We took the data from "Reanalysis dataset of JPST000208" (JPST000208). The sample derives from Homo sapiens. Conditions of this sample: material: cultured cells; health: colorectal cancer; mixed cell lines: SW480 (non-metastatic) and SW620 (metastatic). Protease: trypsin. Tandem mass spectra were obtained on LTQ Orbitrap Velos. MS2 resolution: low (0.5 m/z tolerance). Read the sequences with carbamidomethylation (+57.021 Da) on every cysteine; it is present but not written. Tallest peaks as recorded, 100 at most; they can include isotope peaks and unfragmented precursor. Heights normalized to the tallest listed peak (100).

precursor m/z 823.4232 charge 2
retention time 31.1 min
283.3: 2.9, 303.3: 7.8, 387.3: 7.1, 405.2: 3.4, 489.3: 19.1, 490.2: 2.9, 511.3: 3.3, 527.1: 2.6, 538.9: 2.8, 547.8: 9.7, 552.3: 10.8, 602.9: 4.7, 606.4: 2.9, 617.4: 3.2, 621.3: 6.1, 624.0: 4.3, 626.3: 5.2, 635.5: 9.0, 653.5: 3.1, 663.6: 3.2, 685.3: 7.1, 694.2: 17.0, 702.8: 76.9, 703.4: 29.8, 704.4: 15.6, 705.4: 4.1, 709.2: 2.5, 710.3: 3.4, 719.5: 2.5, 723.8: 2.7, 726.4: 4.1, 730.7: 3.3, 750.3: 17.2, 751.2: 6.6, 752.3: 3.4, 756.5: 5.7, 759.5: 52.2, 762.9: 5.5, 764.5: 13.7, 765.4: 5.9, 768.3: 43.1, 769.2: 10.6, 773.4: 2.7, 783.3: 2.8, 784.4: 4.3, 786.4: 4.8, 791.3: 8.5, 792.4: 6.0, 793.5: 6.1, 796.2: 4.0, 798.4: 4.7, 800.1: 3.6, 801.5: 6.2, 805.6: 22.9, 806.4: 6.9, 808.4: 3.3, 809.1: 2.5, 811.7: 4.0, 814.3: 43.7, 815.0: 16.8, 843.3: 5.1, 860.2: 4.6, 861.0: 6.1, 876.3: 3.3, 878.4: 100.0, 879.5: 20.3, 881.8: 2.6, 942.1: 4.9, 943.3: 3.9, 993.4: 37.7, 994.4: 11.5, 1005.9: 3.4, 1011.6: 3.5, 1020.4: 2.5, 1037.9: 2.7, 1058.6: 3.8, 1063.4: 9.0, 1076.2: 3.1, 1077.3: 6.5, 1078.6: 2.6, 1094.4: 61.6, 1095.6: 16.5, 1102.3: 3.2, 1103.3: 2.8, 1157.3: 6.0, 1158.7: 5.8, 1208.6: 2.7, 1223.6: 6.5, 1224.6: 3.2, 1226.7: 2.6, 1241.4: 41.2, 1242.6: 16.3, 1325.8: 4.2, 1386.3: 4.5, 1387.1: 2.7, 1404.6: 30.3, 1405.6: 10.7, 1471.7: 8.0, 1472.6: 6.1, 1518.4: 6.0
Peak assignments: 405.2 -> b3, 489.3 -> y3, 490.2 -> y3 isotope, 547.8 -> y9++, 552.3 -> b4, 617.4 -> y4, 635.5 -> b5-H2O, 702.8 -> y11++, 750.3 -> b6-H2O, 759.5 -> y12++, 768.3 -> b6, 769.2 -> b6 isotope, 773.4 -> y6-H2O, 791.3 -> y6, 814.3 -> prec-H2O++, 878.4 -> y7, 879.5 -> y7 isotope, 993.4 -> y8, 994.4 -> y8 isotope, 1094.4 -> y9, 1223.6 -> y10-H2O, 1241.4 -> y10, 1242.6 -> y10 isotope, 1404.6 -> y11, 1405.6 -> y11 isotope, 1471.7 -> b12, 1472.6 -> b12 isotope
Proposed sequence: KIYFTDSSSKWQR
Estimated probability: 0.99
Modifications: none
Mass error: +3.5 ppm
Explained intensity: 61%
Organism: Homo sapiens
Precursor neutral mass: 1644.832 Da